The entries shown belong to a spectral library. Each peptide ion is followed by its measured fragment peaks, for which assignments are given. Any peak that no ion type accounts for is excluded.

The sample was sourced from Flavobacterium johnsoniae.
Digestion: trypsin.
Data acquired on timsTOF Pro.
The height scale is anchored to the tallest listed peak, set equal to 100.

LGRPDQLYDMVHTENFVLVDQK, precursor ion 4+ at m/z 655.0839
-----
279.0969: 16% internal YD
325.6661: 14% b6-NH3²⁺
334.1767: 11% b6²⁺
351.2155: 14% y6²⁺
372.1860: 9% y3-H2O
390.2029: 5% y3
489.2627: 19% y4
539.2861: 10% b5
602.3484: 100% y5
665.3460: 13% y11²⁺
701.4189: 4% y6
714.8820: 9% y12²⁺
780.4409: 10% b7
828.4022: 9% b14²⁺
885.4018: 24% b15²⁺
958.9485: 8% b16²⁺
962.5413: 6% y8
1008.4959: 7% b17²⁺
1058.5183: 8% b9
1091.5903: 6% y9
1674.8025: 42% y14
-----
Assignment confidence: 99%